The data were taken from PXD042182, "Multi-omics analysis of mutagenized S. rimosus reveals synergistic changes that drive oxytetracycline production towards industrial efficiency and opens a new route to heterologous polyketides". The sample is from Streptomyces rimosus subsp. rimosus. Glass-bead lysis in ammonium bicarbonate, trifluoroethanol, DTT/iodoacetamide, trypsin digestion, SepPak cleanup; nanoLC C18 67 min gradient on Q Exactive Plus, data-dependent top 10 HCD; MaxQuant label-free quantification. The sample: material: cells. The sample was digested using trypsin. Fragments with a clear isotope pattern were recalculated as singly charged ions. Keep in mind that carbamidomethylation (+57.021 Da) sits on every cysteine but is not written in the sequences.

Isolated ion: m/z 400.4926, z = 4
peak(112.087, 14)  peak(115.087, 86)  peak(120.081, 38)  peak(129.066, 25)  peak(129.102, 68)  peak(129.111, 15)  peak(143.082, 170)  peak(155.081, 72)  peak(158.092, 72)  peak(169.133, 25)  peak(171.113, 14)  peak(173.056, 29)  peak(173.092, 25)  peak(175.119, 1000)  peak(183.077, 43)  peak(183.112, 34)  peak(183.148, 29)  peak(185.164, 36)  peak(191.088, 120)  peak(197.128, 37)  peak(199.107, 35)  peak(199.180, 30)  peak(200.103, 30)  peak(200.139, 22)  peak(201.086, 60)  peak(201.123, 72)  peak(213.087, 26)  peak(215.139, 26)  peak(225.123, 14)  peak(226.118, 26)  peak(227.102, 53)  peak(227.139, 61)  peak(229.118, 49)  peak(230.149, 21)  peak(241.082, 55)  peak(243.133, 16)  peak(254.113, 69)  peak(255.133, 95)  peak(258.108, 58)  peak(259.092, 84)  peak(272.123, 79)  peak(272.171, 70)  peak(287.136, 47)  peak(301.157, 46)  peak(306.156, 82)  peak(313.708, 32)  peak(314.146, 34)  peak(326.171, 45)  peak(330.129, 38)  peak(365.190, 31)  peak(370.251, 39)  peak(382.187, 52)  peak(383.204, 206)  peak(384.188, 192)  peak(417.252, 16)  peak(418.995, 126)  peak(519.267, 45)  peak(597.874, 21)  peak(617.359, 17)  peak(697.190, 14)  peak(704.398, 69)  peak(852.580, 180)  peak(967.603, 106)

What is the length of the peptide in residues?
14 amino acid residues.

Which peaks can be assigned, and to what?
112.087,R-NH3 immonium
158.092,y1-NH3
175.119,y1
272.171,y2
306.156,b3
313.708,y5++
365.190,b7-H2O++
370.251,y6++
519.267,b5
597.874,y10++
852.580,y7
967.603,y8

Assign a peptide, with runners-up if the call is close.
PAHVNIDLLVVRPR, confident

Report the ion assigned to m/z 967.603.
Ion y8 is the peak at m/z 967.603: the last 8 residues (DLLVVRPR), charge 1+.

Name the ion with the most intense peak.
m/z 175.119 is identified as y1, representing the last residue (R), charge 1+.

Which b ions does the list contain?
b3 and b5.